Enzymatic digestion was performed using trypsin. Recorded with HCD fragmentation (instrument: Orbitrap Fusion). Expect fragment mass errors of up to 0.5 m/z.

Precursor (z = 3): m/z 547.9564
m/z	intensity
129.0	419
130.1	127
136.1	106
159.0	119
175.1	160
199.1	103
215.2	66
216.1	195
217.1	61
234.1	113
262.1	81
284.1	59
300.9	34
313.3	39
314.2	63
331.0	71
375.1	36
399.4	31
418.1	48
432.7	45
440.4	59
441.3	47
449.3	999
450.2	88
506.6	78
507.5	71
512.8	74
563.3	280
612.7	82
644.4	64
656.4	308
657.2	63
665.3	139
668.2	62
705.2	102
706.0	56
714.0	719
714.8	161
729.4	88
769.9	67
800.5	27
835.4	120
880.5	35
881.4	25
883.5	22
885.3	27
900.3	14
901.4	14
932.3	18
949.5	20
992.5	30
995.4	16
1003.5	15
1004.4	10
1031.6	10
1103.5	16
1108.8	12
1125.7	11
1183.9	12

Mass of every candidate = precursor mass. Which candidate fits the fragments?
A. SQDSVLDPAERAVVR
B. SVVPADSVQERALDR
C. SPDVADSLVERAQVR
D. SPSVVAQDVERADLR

Candidate A. Matches among the b and y ions: 14 for A, 3 for B, 3 for C and 3 for D.

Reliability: high, 99%
Interpreted peaks: 175.1: y1; 199.1: b2-NH3; 216.1: b2; 300.9: y5^2; 314.2: b3-NH3; 331.0: b3; 418.1: b4; 449.3: y8^2; 506.6: y9^2; 563.3: y10^2; 612.7: y11^2; 656.4: y12^2; 705.2: y13-H2O^2 or y13-NH3^2; 714.0: y13^2; 729.4: y6; 800.5: y7; 880.5: y8-NH3; 881.4: y8-NH3 iso1; 1125.7: y10